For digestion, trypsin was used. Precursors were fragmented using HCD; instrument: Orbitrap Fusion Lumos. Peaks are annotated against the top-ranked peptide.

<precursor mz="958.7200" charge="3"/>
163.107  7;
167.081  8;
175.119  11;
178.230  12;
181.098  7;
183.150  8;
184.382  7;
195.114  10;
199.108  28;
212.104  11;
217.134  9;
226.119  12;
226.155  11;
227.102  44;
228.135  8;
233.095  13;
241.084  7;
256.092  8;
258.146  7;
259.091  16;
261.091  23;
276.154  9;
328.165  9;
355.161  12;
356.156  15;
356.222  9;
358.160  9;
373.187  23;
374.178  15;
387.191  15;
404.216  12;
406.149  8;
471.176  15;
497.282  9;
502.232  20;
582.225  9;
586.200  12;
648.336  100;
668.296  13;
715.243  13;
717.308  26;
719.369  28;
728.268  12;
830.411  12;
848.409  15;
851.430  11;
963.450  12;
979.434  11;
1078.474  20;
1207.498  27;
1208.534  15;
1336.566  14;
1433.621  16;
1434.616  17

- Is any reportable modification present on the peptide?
  Yes, list phosphorylation on S9.

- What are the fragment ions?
  276.15 y2 +EK, 404.22 y3 +Q, 648.34 y5 +PF, 719.37 y6 +A, 848.41 y7 +E, 963.45 y8 +D, 1078.47 y9 +D, 1207.50 y10 +E, 1336.57 y11 +E, 1433.62 y12 +P, 717.31 y12^2, 261.09 b2 +EM, 374.18 b3 +L, 830.41 b7, 258.15 y2-H2O, 387.19 y3-NH3, 233.10 a2, 199.11 internal EP-CO, 227.10 internal EP, 241.08 internal EE-H2O, 259.09 internal EE, 356.22 internal LLE, 358.16 internal LED, 373.19 internal PFQ, 471.18 internal PEED, 502.23 internal PFQE, 586.20 internal PEEDD, 715.24 internal PEEDDE, 1434.62 y12 iso1

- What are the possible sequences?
  EMLLEDVGS[+79.9663]EEEPEEDDEAPFQEK
Confidence: confident
Lower-ranked matches: none

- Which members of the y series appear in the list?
  y2, y3, y5, y6, y7, y8, y9, y10, y11 and y12.

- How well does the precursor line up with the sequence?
  The m/z should be 958.7193 in theory, so the error is +0.7 ppm.

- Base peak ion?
  m/z 648.336: y5, the last 5 residues (PFQEK), charge 1+.

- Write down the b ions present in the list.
  b2, b3 and b7.